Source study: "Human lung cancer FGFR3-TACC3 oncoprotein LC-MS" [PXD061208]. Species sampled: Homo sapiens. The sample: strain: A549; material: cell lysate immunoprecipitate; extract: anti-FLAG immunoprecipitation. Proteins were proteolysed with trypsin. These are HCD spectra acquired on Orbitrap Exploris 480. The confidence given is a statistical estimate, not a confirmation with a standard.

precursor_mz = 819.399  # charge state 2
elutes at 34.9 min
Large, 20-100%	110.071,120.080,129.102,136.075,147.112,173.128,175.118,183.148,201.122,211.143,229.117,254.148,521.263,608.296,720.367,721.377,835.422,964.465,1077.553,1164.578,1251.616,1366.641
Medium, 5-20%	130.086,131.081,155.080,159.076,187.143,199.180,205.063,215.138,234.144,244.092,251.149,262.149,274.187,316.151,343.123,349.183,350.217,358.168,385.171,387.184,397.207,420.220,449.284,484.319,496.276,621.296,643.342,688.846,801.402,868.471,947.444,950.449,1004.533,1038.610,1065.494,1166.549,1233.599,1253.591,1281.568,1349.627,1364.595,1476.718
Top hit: ASIDSSLENLSTASSR, probability 99%
Modifications: none
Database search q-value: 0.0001
From protein: Ras GTPase-activating protein nGAP (RASAL2, Q9UJF2)
Neutral mass: 1636.783 Da
Fragment ions: a(2) at 131.081, b(2) at 159.076, SI-28 internal at 173.128, y(1) at 175.118, SI internal at 201.122, ID internal at 229.117, EN internal at 244.092, b(3)-18 at 254.148, y(2) at 262.149, SID internal at 316.151, y(3) at 349.183, b(4) at 387.184, y(4) at 420.220, y(5) at 521.263, y(6) at 608.296, y(7) at 721.377, y(8) at 835.422, y(9)-17 at 947.444, y(9) at 964.465, y(10) at 1077.553, y(11) at 1164.578, y(12)-18 at 1233.599, y(12) at 1251.616, y(13)-17 at 1349.627, y(13) at 1366.641